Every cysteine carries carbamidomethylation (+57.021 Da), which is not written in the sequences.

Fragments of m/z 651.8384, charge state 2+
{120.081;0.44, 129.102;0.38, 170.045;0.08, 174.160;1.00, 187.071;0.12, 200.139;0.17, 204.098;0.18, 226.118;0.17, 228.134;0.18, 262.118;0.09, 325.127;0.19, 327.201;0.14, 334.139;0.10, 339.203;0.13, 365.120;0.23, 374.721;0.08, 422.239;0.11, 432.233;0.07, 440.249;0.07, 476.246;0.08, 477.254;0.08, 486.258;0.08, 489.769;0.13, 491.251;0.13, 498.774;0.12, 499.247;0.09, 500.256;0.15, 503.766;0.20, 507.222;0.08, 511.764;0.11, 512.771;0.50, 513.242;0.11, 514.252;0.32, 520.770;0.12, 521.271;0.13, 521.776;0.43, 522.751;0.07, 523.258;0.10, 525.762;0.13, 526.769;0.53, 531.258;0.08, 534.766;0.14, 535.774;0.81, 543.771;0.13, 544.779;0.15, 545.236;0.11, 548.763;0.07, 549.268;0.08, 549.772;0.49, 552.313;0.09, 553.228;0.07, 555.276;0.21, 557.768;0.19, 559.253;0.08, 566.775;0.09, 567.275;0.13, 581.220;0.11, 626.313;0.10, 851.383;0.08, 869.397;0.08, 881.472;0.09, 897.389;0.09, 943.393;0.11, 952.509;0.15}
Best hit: QVVPQLTDAFNA
Confidence in the match: 90%
Chemical formula: C58H91N15O19; Monoisotopic mass: 1301.6616 Da; Precursor error: +0.5 ppm; Cleavages seen: 6 of 11; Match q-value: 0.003; Order not fixed by the main ion series: Q1-V2, P4-Q5, L6-D8, N11-A12
Fragment ions:
120.081: imm(F)
228.134: b2
204.098: y2
200.139: a2
952.509: b9
327.201: b3
187.071: y2-NH3
334.139: y3-NH3
552.313: b5
881.472: b8

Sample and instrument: The digestion used trypsin. The mass spectrometer used for acquisition was Q Exactive HF.